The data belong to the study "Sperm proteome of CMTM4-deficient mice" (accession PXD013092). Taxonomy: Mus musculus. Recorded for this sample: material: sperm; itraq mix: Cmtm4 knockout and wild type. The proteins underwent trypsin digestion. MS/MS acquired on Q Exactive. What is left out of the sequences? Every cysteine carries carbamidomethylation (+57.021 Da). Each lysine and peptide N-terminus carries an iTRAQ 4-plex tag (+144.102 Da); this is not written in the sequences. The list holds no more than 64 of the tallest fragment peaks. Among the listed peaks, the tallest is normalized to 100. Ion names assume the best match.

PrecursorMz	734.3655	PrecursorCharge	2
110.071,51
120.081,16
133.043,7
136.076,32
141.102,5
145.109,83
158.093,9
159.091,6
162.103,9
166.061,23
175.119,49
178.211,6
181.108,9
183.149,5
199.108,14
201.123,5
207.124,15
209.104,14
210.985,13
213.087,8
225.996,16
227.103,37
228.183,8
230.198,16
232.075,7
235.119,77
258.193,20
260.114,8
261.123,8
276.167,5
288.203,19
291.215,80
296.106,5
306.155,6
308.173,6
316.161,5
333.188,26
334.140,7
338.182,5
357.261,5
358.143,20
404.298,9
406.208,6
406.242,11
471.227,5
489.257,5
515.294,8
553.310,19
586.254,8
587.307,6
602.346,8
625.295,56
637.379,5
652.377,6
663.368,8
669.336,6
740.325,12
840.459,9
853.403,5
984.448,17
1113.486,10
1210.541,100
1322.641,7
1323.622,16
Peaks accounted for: y1 +R (175.119) | y2 +T (276.167) | y3 +G (333.188) | y5 +YE (625.295) | y6 +D (740.325) | y7 +I (853.403) | y8 +M (984.448) | y9 +E (1113.486) | y10 +P (1210.541) | b1 +I (258.193) | y1-17 (158.093) | y3-17 (316.161) | a1 (230.198) | internal-PEM (358.143) | internal-PEMI (471.227) | internal-PEMID (586.254) | imm. Y (136.076) | intact tag (145.109)
Sequences that fit: {"IPEMIDYEGTR": "99%"}
Chemical formula: C61[13C]3H102N15[15N]O21S | Monoisotopic mass: 1466.7197 Da | Error: -2.2 ppm | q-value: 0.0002 | Measured neutral mass: 1466.716 Da